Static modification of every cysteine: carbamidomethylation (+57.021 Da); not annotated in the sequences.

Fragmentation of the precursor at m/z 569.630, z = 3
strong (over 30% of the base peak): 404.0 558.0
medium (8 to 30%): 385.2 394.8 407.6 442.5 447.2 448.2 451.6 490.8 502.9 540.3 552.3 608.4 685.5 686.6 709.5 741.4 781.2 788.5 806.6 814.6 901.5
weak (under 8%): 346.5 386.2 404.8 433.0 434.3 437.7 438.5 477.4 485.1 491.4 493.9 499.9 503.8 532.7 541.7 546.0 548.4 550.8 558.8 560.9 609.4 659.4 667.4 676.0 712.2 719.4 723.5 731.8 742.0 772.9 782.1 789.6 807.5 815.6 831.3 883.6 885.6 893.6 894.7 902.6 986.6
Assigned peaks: {"y(7)-H2O++": 394.8, "y(7)++": 404.0, "b(7)++": 407.6, "b(8)-H2O++": 442.5, "y(8)++": 447.2, "b(8)++": 451.6, "b(9)-H2O++": 490.8, "b(9)++": 499.9, "y(9)-H2O++": 502.9, "y(5)": 608.4, "y(5) M+1": 609.4, "b(6)": 685.5, "b(6) M+1": 686.6, "y(6)": 709.5, "b(14)++": 781.2, "y(7)-H2O": 788.5, "y(7)-H2O M+1": 789.6, "y(7)": 806.6, "y(7) M+1": 807.5, "b(7)": 814.6, "b(7) M+1": 815.6, "b(8)-H2O": 883.6, "y(8)": 893.6, "y(8) M+1": 894.7, "b(8)": 901.5, "b(8) M+1": 902.6}
Ranked matches:
  AHYLSIESPTSFQVK	0.99
Modified residues: none
Elemental formula: C78H119N19O24
Share of listed intensity explained: 53%
Bonds covered: 6 of 14
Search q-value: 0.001

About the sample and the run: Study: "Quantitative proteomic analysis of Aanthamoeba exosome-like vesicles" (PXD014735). The biological source of the sample is Acanthamoeba castellanii. Proteolysis: trypsin. Measured on LTQ Orbitrap (CID). The fragment scans are low resolution (about ±0.5 m/z).